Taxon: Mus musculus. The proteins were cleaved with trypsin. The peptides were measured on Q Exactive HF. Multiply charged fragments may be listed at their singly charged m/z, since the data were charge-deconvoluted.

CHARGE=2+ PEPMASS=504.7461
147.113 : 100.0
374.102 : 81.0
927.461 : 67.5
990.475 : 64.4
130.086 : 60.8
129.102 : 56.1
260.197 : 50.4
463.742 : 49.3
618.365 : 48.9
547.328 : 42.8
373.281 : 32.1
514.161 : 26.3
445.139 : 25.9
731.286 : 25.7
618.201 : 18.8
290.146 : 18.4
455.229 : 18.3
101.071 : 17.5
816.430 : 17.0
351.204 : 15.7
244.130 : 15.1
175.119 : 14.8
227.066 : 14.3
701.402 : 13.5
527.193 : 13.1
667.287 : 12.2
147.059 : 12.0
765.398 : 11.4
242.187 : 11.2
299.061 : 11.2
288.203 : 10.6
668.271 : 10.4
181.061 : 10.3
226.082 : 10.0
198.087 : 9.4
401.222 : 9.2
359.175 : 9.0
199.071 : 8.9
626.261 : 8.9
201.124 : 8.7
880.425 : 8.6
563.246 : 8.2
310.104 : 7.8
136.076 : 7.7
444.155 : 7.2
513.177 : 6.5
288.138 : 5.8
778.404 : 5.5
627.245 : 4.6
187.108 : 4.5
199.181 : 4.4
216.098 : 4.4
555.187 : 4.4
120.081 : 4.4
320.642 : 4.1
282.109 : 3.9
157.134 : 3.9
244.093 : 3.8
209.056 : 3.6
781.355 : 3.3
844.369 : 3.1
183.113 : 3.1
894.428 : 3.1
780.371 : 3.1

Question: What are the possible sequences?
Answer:
* QDM(ox)AC(pam)LLK, probable, 90%

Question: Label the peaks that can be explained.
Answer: 147.113 = y1, 374.102 = b3-NH3, 130.086 = y1-NH3, 129.102 = y1-H2O, 260.197 = y2, 618.365 = y5, 547.328 = y4, 373.281 = y3, 445.139 = b4-NH3, 731.286 = b6-H2O, 618.201 = b5-H2O, 101.071 = a1, 816.430 = y7-CH4SO, 227.066 = b2-NH3, 701.402 = y6-CH4SO, 765.398 = y6, 242.187 = y2-H2O, 226.082 = b2-H2O, 401.222 = internal C(pam)LL, 359.175 = internal AC(pam)L, 880.425 = y7, 444.155 = b4-H2O, 288.138 = internal C(pam)L, 216.098 = a2, 244.093 = b2, 844.369 = b7-H2O

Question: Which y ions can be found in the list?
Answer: y1, y2, y3, y4, y5, y6 and y7.